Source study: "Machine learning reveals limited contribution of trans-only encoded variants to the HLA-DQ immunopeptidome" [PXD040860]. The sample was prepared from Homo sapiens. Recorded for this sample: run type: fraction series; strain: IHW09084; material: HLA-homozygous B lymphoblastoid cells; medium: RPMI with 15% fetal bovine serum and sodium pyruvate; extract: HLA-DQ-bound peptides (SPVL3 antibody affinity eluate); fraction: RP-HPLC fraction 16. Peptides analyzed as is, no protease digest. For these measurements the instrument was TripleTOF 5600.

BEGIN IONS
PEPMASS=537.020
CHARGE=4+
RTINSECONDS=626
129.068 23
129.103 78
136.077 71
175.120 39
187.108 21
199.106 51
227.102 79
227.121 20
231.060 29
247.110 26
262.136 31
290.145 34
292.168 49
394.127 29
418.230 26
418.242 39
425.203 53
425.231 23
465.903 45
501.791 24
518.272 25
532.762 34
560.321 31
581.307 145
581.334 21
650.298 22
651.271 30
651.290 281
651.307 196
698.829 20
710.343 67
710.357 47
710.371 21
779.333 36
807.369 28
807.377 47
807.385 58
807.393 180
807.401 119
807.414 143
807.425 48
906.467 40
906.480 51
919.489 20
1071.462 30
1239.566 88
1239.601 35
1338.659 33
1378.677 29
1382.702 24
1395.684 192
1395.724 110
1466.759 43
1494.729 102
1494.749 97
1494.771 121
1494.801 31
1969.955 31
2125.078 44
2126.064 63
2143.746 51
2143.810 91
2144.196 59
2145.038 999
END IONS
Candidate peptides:
#1 SSTKKSVQYDDVPEYKDR (prob. 0.99)
Modifications: none; Elemental formula: C92H145N25O34; Calculated mass: 2144.0386 Da; Explained intensity: 36%; Bond coverage: 9 of 17; Species: Homo sapiens; Neutral mass: 2144.051 Da; Order not fixed by the main ion series: S1-K5, S6-Q8, Y9-D11
Peak labels: 2145.04 [precursor], 581.31 [y4], 807.40 [y6], 136.08 [immonium Y], 710.34 [y5], 807.38 [y13(2+)], 906.47 [y7], 418.24 [y3], 175.12 [y1], 1239.60 [b11], 532.76 [precursor-NH3(4+)], 290.15 [y2], 1338.66 [b12], 650.30 [y10(2+)]